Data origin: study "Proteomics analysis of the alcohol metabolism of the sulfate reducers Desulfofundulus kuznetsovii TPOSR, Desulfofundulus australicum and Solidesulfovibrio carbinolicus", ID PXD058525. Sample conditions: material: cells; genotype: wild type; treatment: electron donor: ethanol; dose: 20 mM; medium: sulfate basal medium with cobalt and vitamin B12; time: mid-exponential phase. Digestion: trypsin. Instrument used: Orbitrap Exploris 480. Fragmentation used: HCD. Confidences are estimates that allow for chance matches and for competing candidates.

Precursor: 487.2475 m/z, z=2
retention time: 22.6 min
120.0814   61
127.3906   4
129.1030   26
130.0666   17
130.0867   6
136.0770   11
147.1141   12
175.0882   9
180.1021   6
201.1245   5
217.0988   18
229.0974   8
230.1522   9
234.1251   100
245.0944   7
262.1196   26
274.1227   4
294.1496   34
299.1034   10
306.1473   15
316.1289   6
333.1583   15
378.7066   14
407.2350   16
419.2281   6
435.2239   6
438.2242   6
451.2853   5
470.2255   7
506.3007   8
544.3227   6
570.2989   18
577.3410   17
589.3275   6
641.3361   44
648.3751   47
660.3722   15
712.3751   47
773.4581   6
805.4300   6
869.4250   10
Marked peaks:
147.1141  y1
294.1496  y2
407.2350  y3
570.2989  y4
641.3361  y5
712.3751  y6
262.1196  b2
333.1583  b3
129.1030  y1-18
130.0867  y1-17
230.1522  y2-64
506.3007  y4-64
577.3410  y5-64
648.3751  y6-64
245.0944  b2-17
316.1289  b3-17
234.1251  a2
306.1473  internal AAY
419.2281  internal AAYI
120.0814  Imm-F
136.0770  Imm-Y
Candidate: NFAAYIM[+15.9949]K, 0.99
Chemical formula: C45H68N10O12S
Matched intensity: 76%
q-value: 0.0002
Protein: Uncharacterized protein (C3Y92_01315, A0A4P6HLI5)
Protein positions: 205-212
Order not shown by the fragments: N1-F2